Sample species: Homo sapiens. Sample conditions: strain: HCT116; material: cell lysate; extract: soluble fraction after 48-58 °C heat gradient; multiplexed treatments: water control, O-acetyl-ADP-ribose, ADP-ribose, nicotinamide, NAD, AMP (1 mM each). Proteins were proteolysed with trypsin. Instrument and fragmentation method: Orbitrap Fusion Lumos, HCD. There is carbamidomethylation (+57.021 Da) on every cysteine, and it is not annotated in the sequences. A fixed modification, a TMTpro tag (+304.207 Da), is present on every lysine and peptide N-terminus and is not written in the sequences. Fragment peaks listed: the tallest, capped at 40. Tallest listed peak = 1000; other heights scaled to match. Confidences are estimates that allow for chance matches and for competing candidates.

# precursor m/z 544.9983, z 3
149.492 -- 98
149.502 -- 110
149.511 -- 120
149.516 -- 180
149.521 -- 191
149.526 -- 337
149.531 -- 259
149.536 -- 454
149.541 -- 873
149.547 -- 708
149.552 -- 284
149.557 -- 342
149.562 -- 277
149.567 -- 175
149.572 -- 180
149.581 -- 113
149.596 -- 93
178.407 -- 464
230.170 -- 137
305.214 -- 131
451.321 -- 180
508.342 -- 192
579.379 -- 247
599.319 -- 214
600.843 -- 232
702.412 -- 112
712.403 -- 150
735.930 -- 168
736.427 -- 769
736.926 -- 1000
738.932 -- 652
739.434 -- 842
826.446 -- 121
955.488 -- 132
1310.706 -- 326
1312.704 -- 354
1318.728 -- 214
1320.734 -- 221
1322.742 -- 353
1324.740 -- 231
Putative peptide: no confident match
Precursor neutral mass: 1631.973 Da